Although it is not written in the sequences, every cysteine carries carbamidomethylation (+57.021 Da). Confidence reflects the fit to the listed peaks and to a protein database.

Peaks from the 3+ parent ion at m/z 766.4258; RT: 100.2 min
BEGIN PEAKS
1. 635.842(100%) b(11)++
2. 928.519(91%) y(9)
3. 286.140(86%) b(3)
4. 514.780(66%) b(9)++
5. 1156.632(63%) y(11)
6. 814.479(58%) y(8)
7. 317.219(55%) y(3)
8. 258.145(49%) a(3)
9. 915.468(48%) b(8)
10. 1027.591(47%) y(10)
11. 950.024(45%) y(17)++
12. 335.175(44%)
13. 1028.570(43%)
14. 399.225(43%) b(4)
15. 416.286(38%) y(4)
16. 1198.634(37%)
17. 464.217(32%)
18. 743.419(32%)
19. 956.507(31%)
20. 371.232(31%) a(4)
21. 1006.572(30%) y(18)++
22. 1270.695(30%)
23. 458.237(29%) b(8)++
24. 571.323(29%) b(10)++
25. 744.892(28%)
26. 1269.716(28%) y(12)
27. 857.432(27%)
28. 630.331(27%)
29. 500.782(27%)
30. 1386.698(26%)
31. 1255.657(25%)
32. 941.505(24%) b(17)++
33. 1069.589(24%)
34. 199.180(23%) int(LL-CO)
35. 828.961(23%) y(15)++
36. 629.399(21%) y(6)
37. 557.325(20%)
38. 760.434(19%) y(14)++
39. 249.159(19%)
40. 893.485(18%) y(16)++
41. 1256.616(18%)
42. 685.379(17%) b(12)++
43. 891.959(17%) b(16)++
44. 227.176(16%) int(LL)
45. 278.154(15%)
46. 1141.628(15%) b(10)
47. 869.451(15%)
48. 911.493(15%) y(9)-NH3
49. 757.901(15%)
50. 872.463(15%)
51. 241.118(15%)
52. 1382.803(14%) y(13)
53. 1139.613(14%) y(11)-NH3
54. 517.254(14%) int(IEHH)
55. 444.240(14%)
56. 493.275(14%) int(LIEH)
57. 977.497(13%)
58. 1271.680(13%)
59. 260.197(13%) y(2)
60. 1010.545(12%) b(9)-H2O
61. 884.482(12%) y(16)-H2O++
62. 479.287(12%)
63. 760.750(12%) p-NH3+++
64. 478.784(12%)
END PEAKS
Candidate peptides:
1. N[+0.9840]GLLIEHHLIEVNGQNVVGLK (0.90)
Mods: deamidation on N1
Molecular formula: C102H169N29O31
Mass error: +0.7 ppm
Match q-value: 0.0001
From protein: PDZ domain-containing protein (NEMVEDRAFT_v1g101975, A7S2D9)

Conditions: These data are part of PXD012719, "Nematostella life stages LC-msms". Species of origin: Nematostella vectensis. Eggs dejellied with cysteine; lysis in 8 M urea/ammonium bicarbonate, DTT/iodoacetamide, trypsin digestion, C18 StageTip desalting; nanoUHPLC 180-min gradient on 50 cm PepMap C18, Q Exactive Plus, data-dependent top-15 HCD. The peptides result from digestion with trypsin. The data were collected using HCD fragmentation.